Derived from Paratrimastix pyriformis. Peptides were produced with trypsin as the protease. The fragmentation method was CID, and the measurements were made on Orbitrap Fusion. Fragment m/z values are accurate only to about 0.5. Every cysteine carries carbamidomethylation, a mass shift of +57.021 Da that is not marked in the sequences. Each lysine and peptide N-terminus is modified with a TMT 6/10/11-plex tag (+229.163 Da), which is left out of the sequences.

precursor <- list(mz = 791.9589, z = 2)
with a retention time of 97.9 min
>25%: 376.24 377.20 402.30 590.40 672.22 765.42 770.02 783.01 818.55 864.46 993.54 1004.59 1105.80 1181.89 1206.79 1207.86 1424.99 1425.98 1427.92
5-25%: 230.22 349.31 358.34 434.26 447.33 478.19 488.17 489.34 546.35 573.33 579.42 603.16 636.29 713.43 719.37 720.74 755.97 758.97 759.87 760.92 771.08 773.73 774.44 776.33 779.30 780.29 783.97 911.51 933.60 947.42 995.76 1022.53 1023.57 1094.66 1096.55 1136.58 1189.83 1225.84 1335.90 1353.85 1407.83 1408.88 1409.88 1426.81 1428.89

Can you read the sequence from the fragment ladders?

A neutral mass of 1581.903 Da follows from the precursor at m/z 791.9589 with charge 2+.

Stepping through the y ions from the C-terminus, beginning from water plus a proton (19.018):
y1 376.24: +357.22 = K(+229.16)
y2 489.34: +113.10 = L/I
y3 590.40: +101.06 = T
y4 719.37: +128.97 = E
y5 818.55: +99.18 = V
y6 947.42: +128.87 = E
y7 1004.59: +57.17 = G
y8 1105.80: +101.21 = T
y9 1206.79: +100.99 = T
From: last y ion; to: whole peptide (MH+); difference: 376.12 = F with the terminal +229.16

b ions read from the N-terminal end; the starting point is a proton (1.007):
b2 478.19: +477.18 = perhaps F + T, or M(+15.99) + T, after taking off the terminal +229.16 (order unknown)
b3 579.42: +101.23 = T
b4 636.29: +56.87 = G
b5 765.42: +129.13 = E
b6 864.46: +99.04 = V
b7 993.54: +129.08 = E
b8 1094.66: +101.12 = T
End of the b ladder to MH+ - H2O: 470.24 = perhaps K(+229.16) + L/I (order unknown)

Result: FTTGEVETLK, 1581.902 Da (calculated). Note that the steps do not separate L from I.

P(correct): 99%
Interpreted peaks: 349.31 a1, 358.34 y1-H2O, 376.24 y1, 478.19 b2, 489.34 y2, 573.33 y3-NH3, 579.42 b3, 590.40 y3, 636.29 b4, 719.37 y4, 765.42 b5, 783.01 prec-H2O 2+, 818.55 y5, 864.46 b6, 947.42 y6, 993.54 b7, 1004.59 y7, 1094.66 b8, 1105.80 y8, 1206.79 y9, 1207.86 y9 isotope